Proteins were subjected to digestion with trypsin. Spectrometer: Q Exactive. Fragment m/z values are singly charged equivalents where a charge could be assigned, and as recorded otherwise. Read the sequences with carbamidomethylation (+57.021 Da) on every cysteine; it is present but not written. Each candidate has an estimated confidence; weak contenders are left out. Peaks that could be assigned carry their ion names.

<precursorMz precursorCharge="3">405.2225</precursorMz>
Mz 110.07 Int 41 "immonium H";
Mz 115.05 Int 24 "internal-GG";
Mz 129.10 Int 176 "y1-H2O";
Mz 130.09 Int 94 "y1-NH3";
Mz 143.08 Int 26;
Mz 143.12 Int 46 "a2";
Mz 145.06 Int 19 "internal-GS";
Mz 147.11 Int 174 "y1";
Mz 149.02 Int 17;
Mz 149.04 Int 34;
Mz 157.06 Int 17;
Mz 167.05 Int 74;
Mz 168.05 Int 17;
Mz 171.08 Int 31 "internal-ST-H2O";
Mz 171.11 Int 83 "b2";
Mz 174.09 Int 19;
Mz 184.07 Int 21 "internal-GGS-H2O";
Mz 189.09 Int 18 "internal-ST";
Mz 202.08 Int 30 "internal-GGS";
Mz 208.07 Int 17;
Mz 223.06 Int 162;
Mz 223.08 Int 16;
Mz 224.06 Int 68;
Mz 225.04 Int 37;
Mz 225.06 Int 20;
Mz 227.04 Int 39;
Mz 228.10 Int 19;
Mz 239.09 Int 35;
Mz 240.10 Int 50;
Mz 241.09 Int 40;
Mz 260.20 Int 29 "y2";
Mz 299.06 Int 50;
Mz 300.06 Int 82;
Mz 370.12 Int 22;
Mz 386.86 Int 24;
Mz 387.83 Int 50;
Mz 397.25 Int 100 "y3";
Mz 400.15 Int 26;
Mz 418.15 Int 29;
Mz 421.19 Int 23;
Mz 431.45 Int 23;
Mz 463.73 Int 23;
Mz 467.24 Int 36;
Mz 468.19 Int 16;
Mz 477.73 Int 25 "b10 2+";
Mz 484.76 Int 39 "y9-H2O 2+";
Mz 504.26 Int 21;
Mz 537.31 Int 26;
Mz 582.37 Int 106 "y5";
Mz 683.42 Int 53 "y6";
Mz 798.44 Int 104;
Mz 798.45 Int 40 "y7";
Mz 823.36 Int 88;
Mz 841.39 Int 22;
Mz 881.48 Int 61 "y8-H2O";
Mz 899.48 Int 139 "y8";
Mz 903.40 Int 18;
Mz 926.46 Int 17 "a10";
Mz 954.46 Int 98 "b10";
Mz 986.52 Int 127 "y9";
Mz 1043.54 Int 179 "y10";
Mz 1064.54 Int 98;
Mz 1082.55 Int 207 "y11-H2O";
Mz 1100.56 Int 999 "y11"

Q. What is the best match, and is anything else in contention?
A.
1. IGGSTDTGKHIK: 99%

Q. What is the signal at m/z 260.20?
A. That peak, m/z 260.20, is y2: the last 2 residues (IK), charge 1+.

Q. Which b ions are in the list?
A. b2 and b10.

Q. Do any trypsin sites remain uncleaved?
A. 1, on the C-terminal side of K9.